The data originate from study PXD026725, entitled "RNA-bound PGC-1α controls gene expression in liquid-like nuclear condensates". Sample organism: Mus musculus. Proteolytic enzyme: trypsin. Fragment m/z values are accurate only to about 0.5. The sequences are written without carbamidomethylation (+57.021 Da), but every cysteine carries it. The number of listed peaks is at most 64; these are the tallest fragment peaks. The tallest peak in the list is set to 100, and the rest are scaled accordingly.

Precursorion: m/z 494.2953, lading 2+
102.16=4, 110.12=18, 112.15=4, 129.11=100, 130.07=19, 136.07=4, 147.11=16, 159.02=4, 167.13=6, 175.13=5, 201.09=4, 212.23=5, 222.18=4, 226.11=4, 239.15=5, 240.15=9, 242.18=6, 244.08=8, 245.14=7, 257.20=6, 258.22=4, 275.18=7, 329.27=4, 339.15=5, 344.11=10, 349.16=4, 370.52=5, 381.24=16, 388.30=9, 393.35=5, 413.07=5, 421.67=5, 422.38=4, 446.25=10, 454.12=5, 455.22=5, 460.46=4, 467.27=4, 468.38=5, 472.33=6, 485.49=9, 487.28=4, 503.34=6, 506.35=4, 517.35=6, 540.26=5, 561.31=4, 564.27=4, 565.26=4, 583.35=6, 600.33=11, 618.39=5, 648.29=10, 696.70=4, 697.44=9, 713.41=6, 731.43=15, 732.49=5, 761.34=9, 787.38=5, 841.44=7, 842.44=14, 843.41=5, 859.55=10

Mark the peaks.
147.11 y1, 275.18 y2, 388.30 y3, 503.34 y4, 618.39 y5, 731.43 y6, 859.55 y7, 600.33 b5, 129.11 y1-H2O, 842.44 y7-NH3, 239.15 b2-H2O, 240.15 b2-NH3, 467.27 b4-H2O, 583.35 b5-NH3, 485.49 precursor-H2O^2, 732.49 y6 isotope, 843.41 y7-NH3 isotope

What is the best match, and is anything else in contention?
KQIDDLKK
Reliability: secure
Other contenders: n/a

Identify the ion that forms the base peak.
The ion at m/z 129.11 is y1-H2O, corresponding to the last residue (K), charge 1+ after loss of water.

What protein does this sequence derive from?
Ataxin-2 (Atxn2, O70305), residues 761 to 768.

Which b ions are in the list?
b5.

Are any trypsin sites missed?
2, after K1 and K7.